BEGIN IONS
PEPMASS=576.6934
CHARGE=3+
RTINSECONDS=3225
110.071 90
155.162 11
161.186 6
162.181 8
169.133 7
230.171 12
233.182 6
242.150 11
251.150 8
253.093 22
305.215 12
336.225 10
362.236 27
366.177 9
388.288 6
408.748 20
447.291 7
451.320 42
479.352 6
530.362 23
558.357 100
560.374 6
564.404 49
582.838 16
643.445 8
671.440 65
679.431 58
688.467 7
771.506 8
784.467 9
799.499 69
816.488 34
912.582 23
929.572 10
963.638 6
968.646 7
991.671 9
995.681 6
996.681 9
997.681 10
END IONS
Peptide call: (tmtpro)-GPVLQLHDLK(tmtpro)
Conf.: high, 99%
Other candidates: none
PTMs: a TMTpro tag on the N-terminus and a TMTpro tag on K10 | Molecular formula: C67[13C]14H136N16[15N]4O20 | Monoisotopic mass: 1727.0591 Da | Error: -0.4 ppm | Matched intensity: 83% | Backbone bonds with an ion: 8 of 9 | Source protein: Cell surface glycoprotein MUC18 (MCAM, P43121) | Species: Homo sapiens | Precursor neutral mass: 1727.058 Da
Fragment matches: 558.357 [b(3)], 110.071 [imm H], 799.499 [b(5)], 671.440 [b(4)], 679.431 [y(3)], 564.404 [y(2)], 451.320 [y(1)], 816.488 [y(4)], 362.236 [b(1)], 530.362 [a(3)], 912.582 [b(6)], 253.093 [internal HD], 408.748 [y(4)²⁺], 582.838 [b(8)²⁺], 305.215 [whole tag], 242.150 [internal LQ], 929.572 [y(5)], 366.177 [internal LHD], 771.506 [a(5)], 643.445 [a(4)], 251.150 [internal LH]

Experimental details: Material from Homo sapiens was analysed. Recorded for this sample: material: cells. The digestion used trypsin. Fragmentation was carried out by HCD.